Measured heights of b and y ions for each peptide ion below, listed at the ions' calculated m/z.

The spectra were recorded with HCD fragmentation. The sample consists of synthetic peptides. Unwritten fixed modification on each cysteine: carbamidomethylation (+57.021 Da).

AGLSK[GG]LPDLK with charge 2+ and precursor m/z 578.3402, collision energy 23
147.1128 (16%) (y1); 242.1499 (14%) (b3)
260.1969 (65%) (y2); 329.1819 (13%) (b4)
375.2238 (6%) (y3); 414.2529 (3%) (y6(2+))
457.7689 (47%) (y7(2+)); 472.2766 (100%) (y4)
514.3110 (45%) (y8(2+)); 542.8217 (24%) (y9(2+))
571.3198 (30%) (b5); 585.3607 (51%) (y5)
684.4039 (91%) (b6); 781.4567 (3%) (b7)
827.4985 (31%) (y6); 896.4836 (55%) (b8)
914.5306 (58%) (y7); 1009.5677 (21%) (b9)

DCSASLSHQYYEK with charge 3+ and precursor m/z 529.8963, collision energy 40
147.1128 (100%) (y1); 276.0649 (31%) (b2)
276.1554 (32%) (y2); 363.0969 (3%) (b3)
434.1340 (3%) (b4); 434.2034 (25%) (y6(2+))
439.2187 (31%) (y3); 477.7194 (27%) (y7(2+))
534.2615 (10%) (y8(2+)); 577.7775 (25%) (y9(2+))
602.2820 (33%) (y4); 613.2960 (9%) (y10(2+))
656.8120 (5%) (y11(2+)); 721.2881 (6%) (b12(2+))
730.3406 (24%) (y5); 867.3995 (22%) (y6)
954.4316 (30%) (y7); 1067.5156 (5%) (y8)
1154.5476 (8%) (y9)

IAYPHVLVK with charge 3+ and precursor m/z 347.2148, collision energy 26
147.1128 (15%) (y1); 185.1284 (6%) (b2)
246.1812 (7%) (y2); 298.2000 (19%) (y5(2+))
346.7263 (100%) (y6(2+)); 359.2653 (8%) (y3)
428.2580 (13%) (y7(2+)); 447.2658 (17%) (b8(2+))
458.3337 (14%) (y4); 463.7766 (4%) (y8(2+))
595.3926 (18%) (y5); 681.3719 (4%) (b6)
692.4454 (69%) (y6)

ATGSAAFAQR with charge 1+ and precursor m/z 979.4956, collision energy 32
175.1190 (100%) (y1); 230.1135 (10%) (b3)
303.1775 (12%) (y2); 374.2146 (21%) (y3)
388.1827 (23%) (b5); 459.2198 (30%) (b6)
521.2831 (16%) (y4); 592.3202 (13%) (y5)
606.2882 (39%) (b7); 677.3253 (23%) (b8)

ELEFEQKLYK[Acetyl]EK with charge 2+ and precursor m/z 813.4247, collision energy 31
147.1128 (34%) (y1); 243.1339 (77%) (b2)
276.1554 (40%) (y2); 372.1765 (63%) (b3)
446.2609 (77%) (y3); 489.7846 (3%) (y7(2+))
519.2449 (12%) (b4); 554.3058 (10%) (y8(2+))
609.3243 (100%) (y4); 627.8401 (83%) (y9(2+))
648.2875 (12%) (b5); 692.3614 (72%) (y10(2+))
722.4083 (89%) (y5); 748.9034 (35%) (y11(2+))
776.3461 (7%) (b6); 850.5033 (75%) (y6)
904.4411 (6%) (b7); 978.5618 (65%) (y7)
1017.5251 (20%) (b8); 1107.6045 (81%) (y8)
1180.5885 (16%) (b9); 1254.6729 (75%) (y9)
1350.6940 (7%) (b10); 1383.7155 (41%) (y10)
1479.7366 (3%) (b11)

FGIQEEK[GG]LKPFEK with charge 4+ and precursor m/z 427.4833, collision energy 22
147.1128 (12%) (y1); 205.0972 (19%) (b2)
260.6419 (14%) (y4(2+)); 318.1812 (17%) (b3)
335.2027 (10%) (y7(3+)); 381.2314 (21%) (y6(2+))
396.5522 (4%) (b9(3+)); 421.2311 (7%) (y9(3+))
423.2238 (99%) (y3); 446.2398 (17%) (b4)
463.9173 (27%) (y10(3+)); 501.6120 (63%) (y11(3+))
502.3004 (52%) (y7(2+)); 520.2766 (41%) (y4)
520.6191 (71%) (y12(3+)); 566.8217 (42%) (y8(2+))
575.2824 (11%) (b5); 631.3430 (67%) (y9(2+))
695.3723 (100%) (y10(2+))

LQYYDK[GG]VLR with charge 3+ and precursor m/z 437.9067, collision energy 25
175.1190 (34%) (y1); 242.1499 (83%) (b2)
288.2030 (73%) (y2); 315.2083 (16%) (y4(2+))
372.7218 (12%) (y5(2+)); 387.2714 (71%) (y3)
405.2133 (16%) (b3); 454.2534 (34%) (y6(2+))
463.2243 (3%) (b6(2+)); 535.7851 (100%) (y7(2+))
568.2766 (3%) (b4); 629.4093 (24%) (y4)
683.3035 (8%) (b5); 744.4363 (69%) (y5)
907.4996 (28%) (y6); 925.4414 (3%) (b6)

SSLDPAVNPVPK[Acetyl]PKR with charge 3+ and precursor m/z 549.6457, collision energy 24
175.0713 (7%) (b2); 288.1554 (2%) (b3)
403.1823 (13%) (b4); 489.2982 (3%) (y8(2+))
538.8324 (3%) (y9(2+)); 574.3510 (4%) (y10(2+))
622.8773 (100%) (y11(2+)); 667.4250 (5%) (y5)
680.3908 (36%) (y12(2+)); 736.9328 (15%) (y13(2+))
863.5461 (3%) (y7); 977.5891 (1%) (y8)